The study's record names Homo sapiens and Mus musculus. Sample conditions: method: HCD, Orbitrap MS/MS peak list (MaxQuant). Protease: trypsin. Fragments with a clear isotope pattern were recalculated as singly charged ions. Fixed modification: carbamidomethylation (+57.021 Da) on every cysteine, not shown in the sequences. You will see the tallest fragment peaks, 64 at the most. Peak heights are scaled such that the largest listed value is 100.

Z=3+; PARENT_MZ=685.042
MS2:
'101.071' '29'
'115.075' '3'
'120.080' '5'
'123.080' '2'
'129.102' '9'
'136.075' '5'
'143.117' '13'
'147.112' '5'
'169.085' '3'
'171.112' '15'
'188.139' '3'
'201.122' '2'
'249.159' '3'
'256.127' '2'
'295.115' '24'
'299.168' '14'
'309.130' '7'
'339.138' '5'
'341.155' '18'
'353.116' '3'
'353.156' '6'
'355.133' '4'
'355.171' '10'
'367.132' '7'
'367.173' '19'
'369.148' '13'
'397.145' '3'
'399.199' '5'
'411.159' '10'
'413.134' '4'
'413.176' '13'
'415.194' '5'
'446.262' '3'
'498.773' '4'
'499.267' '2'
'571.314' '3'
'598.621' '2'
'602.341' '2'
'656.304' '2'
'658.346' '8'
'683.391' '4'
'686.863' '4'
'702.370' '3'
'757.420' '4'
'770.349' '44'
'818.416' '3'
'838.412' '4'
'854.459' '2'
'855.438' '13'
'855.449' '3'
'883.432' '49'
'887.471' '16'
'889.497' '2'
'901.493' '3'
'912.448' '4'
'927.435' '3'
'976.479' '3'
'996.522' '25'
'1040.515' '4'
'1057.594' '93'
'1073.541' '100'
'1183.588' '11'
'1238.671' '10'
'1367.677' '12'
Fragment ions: 101.071 [Q immonium]; 129.102 [y1-H2O]; 147.112 [y1]; 256.127 [int PAS]; 369.148 [b4-NH3]; 498.773 [b10²⁺]; 656.304 [b7]; 770.349 [b8]; 854.459 [y19-NH3²⁺]; 855.438 [a9]; 883.432 [b9]; 889.497 [y10]; 996.522 [b10]; 1057.594 [y12]
Peptide call: DGRGAAQNIIPASTGAAKAVGK
Estimated probability: 90%
Mods: none
Formula: C86H149N29O29
Intensity explained: 41%
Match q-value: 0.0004
Measured neutral mass: 2052.104 Da
Order not fixed by the main ion series: D1-Q7, P11-A12, S13-G21